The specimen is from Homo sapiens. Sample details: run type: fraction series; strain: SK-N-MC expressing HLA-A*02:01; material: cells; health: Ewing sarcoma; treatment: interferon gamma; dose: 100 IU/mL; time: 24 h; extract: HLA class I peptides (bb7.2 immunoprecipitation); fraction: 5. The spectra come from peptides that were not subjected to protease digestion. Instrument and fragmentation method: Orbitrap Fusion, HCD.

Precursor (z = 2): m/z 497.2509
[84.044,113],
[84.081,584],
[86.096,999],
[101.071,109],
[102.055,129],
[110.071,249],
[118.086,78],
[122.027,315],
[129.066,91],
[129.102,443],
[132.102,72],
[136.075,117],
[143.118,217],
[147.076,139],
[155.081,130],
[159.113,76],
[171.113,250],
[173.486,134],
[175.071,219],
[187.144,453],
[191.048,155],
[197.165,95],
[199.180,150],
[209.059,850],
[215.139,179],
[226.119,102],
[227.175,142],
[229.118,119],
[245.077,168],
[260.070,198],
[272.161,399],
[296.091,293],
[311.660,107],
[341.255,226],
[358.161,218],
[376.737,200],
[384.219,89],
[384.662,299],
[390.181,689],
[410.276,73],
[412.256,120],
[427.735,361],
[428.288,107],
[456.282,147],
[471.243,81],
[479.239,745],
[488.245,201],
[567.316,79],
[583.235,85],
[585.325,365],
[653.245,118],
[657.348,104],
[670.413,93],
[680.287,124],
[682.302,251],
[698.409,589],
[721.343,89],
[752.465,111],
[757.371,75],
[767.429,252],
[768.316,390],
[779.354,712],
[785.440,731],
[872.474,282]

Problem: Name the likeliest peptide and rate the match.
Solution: KVIDELSSC, confident, 99%

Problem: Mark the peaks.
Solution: 122.027 y1, 209.059 y2, 296.091 y3, 653.245 y6, 341.255 b3, 456.282 b4, 585.325 b5, 698.409 b6, 785.440 b7, 872.474 b8, 191.048 y2-18, 567.316 b5-18, 767.429 b7-18, 384.219 b7-18^2+, 427.735 b8-18^2+, 428.288 a4, 670.413 a6, 488.245 prec-18^2+, 358.161 int IDE, 471.243 int IDEL, 84.044 Imm-E-18, 84.081 Imm-K-17, 86.096 Imm-L/I, 102.055 Imm-E

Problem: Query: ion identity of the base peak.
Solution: Ion: Imm-L/I. m/z: 86.096. Corresponds to the immonium ion of leucine or isoleucine.

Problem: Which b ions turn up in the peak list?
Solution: b3, b4, b5, b6, b7 and b8.

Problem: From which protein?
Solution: DCC-interacting protein 13-alpha (APPL1, Q9UKG1), residues 91 to 99.